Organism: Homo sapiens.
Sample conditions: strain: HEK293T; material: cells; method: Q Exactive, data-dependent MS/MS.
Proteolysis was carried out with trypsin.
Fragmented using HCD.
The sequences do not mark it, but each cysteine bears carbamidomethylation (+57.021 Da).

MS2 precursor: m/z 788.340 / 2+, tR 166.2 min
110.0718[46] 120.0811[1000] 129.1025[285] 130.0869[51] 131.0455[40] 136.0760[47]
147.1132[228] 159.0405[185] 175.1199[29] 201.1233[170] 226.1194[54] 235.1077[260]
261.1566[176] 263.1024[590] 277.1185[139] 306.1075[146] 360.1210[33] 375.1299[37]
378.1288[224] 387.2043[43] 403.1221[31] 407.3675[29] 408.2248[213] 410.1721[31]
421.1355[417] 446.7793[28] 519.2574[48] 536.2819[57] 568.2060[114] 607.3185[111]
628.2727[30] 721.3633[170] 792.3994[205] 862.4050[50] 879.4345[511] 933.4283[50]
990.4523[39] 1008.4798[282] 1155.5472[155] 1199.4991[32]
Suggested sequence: (carb)-DFDFESANAQFNK (0.99)
Modifications: carbamylation on the N-terminus
Molecular formula: C69H94N18O25
Monoisotopic mass: 1574.6638 Da
Explained intensity: 86%
Source protein: Protein LSM14 homolog A (LSM14A, Q8ND56)
Organism: Homo sapiens
Stretches of unproven order: none
Explained peaks:
110.0718[46](unassigned) 120.0811[1000](imm. F) 129.1025[285](y(1)-H2O) 130.0869[51](y(1)-NH3) 131.0455[40](a(1)) 136.0760[47](unassigned)
147.1132[228](y(1)) 159.0405[185](b(1)) 175.1199[29](unassigned) 201.1233[170](unassigned) 226.1194[54](unassigned) 235.1077[260](internal FD-CO)
261.1566[176](y(2)) 263.1024[590](internal FD) 277.1185[139](internal FE) 306.1075[146](b(2)) 360.1210[33](unassigned) 375.1299[37](unassigned)
378.1288[224](unassigned) 387.2043[43](unassigned) 403.1221[31](b(3)-H2O) 407.3675[29](unassigned) 408.2248[213](y(3)) 410.1721[31](internal FDF)
421.1355[417](b(3)) 446.7793[28](unassigned) 519.2574[48](y(4)-NH3) 536.2819[57](y(4)) 568.2060[114](b(4)) 607.3185[111](y(5))
628.2727[30](unassigned) 721.3633[170](y(6)) 792.3994[205](y(7)) 862.4050[50](y(8)-NH3) 879.4345[511](y(8)) 933.4283[50](unassigned)
990.4523[39](unassigned) 1008.4798[282](y(9)) 1155.5472[155](y(10)) 1199.4991[32](unassigned)